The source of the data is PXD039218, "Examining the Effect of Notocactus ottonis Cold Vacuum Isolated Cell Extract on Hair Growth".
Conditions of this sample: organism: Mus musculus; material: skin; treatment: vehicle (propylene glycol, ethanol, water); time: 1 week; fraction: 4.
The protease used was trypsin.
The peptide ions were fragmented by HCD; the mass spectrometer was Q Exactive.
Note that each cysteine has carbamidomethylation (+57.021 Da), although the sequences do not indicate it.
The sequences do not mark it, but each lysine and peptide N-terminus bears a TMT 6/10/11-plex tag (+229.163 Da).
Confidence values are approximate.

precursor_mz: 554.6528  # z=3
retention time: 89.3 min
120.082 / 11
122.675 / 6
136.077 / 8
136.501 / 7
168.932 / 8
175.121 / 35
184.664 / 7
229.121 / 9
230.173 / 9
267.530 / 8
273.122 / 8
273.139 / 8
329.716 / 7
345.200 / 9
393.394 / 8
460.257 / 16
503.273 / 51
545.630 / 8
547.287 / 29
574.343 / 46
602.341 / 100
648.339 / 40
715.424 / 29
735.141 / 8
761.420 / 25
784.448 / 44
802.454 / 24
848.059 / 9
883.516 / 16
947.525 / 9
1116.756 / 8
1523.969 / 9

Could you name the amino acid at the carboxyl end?
Residue: arginine (R).

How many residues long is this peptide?
Residue count: 14.

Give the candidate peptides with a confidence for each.
DTGVISVLTSGLDR
Confidence in the match: near certain, 99%

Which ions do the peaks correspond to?
175.121 -> y1 | 229.121 -> internal LD | 230.173 -> tag ion | 273.122 -> y2-NH3 | 345.200 -> b1 | 460.257 -> y4 | 503.273 -> b3 | 547.287 -> y5 | 574.343 -> a4 | 602.341 -> b4 | 648.339 -> y6 | 715.424 -> b5 | 761.420 -> y7 | 784.448 -> b6-H2O | 802.454 -> b6 | 883.516 -> b7-H2O | 947.525 -> y9

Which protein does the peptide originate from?
Cadherin-1 (Cdh1, P09803, Mus musculus), residues 324 to 337.

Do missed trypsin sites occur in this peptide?
Zero missed sites.

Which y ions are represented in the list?
y1, y4, y5, y6, y7 and y9.

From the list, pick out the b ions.
b1, b3, b4, b5 and b6.